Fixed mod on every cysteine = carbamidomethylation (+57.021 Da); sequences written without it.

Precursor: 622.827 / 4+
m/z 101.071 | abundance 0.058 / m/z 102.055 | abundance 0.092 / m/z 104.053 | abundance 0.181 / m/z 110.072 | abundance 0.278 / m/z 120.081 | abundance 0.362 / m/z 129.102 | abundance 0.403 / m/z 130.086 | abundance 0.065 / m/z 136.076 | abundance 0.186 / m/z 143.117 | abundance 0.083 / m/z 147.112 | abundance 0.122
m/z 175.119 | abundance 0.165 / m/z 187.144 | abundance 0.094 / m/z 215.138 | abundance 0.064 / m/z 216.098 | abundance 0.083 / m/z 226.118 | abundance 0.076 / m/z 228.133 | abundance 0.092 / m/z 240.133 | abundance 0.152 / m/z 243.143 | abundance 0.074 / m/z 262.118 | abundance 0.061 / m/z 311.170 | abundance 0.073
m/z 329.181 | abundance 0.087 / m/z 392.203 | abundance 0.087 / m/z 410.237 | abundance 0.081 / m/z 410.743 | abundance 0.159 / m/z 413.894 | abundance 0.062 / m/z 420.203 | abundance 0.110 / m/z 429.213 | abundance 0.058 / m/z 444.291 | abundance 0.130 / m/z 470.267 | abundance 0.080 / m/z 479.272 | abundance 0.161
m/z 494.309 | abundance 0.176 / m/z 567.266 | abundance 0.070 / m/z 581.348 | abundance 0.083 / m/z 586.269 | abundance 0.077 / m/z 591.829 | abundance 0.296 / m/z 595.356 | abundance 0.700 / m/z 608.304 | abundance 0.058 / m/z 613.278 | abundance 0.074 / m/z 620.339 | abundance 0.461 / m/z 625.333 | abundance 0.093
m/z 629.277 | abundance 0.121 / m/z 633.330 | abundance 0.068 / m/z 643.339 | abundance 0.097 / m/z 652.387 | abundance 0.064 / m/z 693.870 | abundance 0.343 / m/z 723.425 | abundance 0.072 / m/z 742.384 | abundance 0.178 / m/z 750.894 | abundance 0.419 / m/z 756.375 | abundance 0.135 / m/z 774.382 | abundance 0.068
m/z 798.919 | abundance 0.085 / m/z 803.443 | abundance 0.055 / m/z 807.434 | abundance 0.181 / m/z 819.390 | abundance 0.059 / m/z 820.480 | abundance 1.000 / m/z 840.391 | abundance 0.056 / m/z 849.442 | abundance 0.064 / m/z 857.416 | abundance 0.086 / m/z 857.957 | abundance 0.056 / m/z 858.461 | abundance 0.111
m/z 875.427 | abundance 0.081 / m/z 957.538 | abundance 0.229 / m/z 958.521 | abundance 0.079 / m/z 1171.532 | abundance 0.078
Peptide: EKAVTNMTLNFGPQHPAAHGVLR
Assignment confidence: 99%
Not ruled out: none found
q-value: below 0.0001
From protein: NADH dehydrogenase [ubiquinone] iron-sulfur protein 2, mitochondrial (Ndufs2, Q91WD5)
Protein positions: 74-96
Protein's organism: Mus musculus
Neutral mass: 2487.279 Da
Order not fixed by the main ion series: E1-A3, V4-N6, P13-Q14, G20-L22
Marked peaks:
m/z 101.071 | abundance 0.058 | assignment Q immonium / m/z 102.055 | abundance 0.092 | assignment a1 / m/z 104.053 | abundance 0.181 | assignment M immonium / m/z 110.072 | abundance 0.278 | assignment H immonium / m/z 120.081 | abundance 0.362 | assignment F immonium / m/z 129.102 | abundance 0.403 | assignment unknown / m/z 130.086 | abundance 0.065 | assignment unknown / m/z 136.076 | abundance 0.186 | assignment unknown / m/z 143.117 | abundance 0.083 | assignment unknown / m/z 147.112 | abundance 0.122 | assignment unknown
m/z 175.119 | abundance 0.165 | assignment y1 / m/z 187.144 | abundance 0.094 | assignment int. TL-CO / m/z 215.138 | abundance 0.064 | assignment int. TL / m/z 216.098 | abundance 0.083 | assignment int. TN / m/z 226.118 | abundance 0.076 | assignment int. PQ / m/z 228.133 | abundance 0.092 | assignment int. LN / m/z 240.133 | abundance 0.152 | assignment b2-H2O / m/z 243.143 | abundance 0.074 | assignment unknown / m/z 262.118 | abundance 0.061 | assignment int. NF / m/z 311.170 | abundance 0.073 | assignment b3-H2O
m/z 329.181 | abundance 0.087 | assignment b3 / m/z 392.203 | abundance 0.087 | assignment unknown / m/z 410.237 | abundance 0.081 | assignment b4-H2O / m/z 410.743 | abundance 0.159 | assignment y8^2 / m/z 413.894 | abundance 0.062 | assignment y12^3 / m/z 420.203 | abundance 0.110 | assignment unknown / m/z 429.213 | abundance 0.058 | assignment b8-H2O^2 / m/z 444.291 | abundance 0.130 | assignment y4 / m/z 470.267 | abundance 0.080 | assignment unknown / m/z 479.272 | abundance 0.161 | assignment y9^2
m/z 494.309 | abundance 0.176 | assignment unknown / m/z 567.266 | abundance 0.070 | assignment unknown / m/z 581.348 | abundance 0.083 | assignment y5 / m/z 586.269 | abundance 0.077 | assignment unknown / m/z 591.829 | abundance 0.296 | assignment y11^2 / m/z 595.356 | abundance 0.700 | assignment unknown / m/z 608.304 | abundance 0.058 | assignment unknown / m/z 613.278 | abundance 0.074 | assignment unknown / m/z 620.339 | abundance 0.461 | assignment y12^2 / m/z 625.333 | abundance 0.093 | assignment b6-H2O
m/z 629.277 | abundance 0.121 | assignment unknown / m/z 633.330 | abundance 0.068 | assignment unknown / m/z 643.339 | abundance 0.097 | assignment b6 / m/z 652.387 | abundance 0.064 | assignment y6 / m/z 693.870 | abundance 0.343 | assignment y13^2 / m/z 723.425 | abundance 0.072 | assignment y7 / m/z 742.384 | abundance 0.178 | assignment y14-NH3^2 / m/z 750.894 | abundance 0.419 | assignment y14^2 / m/z 756.375 | abundance 0.135 | assignment b7-H2O / m/z 774.382 | abundance 0.068 | assignment b7
m/z 798.919 | abundance 0.085 | assignment y15-NH3^2 / m/z 803.443 | abundance 0.055 | assignment y8-NH3 / m/z 807.434 | abundance 0.181 | assignment y15^2 / m/z 819.390 | abundance 0.059 | assignment unknown / m/z 820.480 | abundance 1.000 | assignment y8 / m/z 840.391 | abundance 0.056 | assignment unknown / m/z 849.442 | abundance 0.064 | assignment y16-NH3^2 / m/z 857.416 | abundance 0.086 | assignment b8-H2O / m/z 857.957 | abundance 0.056 | assignment y16^2 / m/z 858.461 | abundance 0.111 | assignment y16^2 13C
m/z 875.427 | abundance 0.081 | assignment b8 / m/z 957.538 | abundance 0.229 | assignment y9 / m/z 958.521 | abundance 0.079 | assignment unknown / m/z 1171.532 | abundance 0.078 | assignment unknown

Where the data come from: Organism(s): Mus musculus. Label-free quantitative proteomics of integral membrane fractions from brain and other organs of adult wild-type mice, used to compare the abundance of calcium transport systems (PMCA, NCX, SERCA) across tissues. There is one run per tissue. Conditions of this sample: genotype: wild type; material: heart; extract: integral membrane fraction (carbonate-extracted); time: adult. Proteolytic enzyme: trypsin.